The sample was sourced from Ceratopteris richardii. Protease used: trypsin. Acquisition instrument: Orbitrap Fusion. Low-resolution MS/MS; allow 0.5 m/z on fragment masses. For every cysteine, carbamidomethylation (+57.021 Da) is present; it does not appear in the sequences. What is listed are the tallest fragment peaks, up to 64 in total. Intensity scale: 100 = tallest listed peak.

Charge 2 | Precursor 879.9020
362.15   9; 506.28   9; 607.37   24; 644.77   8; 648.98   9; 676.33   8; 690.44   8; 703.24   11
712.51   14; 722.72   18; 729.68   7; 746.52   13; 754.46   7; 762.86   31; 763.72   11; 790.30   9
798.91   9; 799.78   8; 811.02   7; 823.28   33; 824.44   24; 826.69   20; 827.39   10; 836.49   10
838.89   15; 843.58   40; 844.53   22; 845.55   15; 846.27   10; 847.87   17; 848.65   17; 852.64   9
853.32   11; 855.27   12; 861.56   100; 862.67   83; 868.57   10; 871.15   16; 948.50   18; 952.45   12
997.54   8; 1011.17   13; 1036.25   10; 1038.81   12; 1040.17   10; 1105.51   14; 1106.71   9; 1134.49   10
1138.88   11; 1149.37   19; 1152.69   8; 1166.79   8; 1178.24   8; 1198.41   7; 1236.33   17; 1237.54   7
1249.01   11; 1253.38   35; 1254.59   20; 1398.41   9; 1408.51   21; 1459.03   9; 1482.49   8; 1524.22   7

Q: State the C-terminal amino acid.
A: Lysine (K).

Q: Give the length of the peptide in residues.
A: It contains 16 residues.

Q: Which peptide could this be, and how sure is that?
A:
1. SFTGLSQSQSENMTNK - near certain, 99%

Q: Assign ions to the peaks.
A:
  362.15 y3
  506.28 b5
  607.37 y5
  703.24 b7-18
  712.51 y13^2
  762.86 y14^2
  790.30 b8-18
  823.28 y7
  836.49 y15^2
  871.15 prec-18^2
  1134.49 b11-18
  1149.37 y10-17
  1253.38 y11

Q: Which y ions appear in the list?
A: y3, y5, y7, y11, y13, y14 and y15.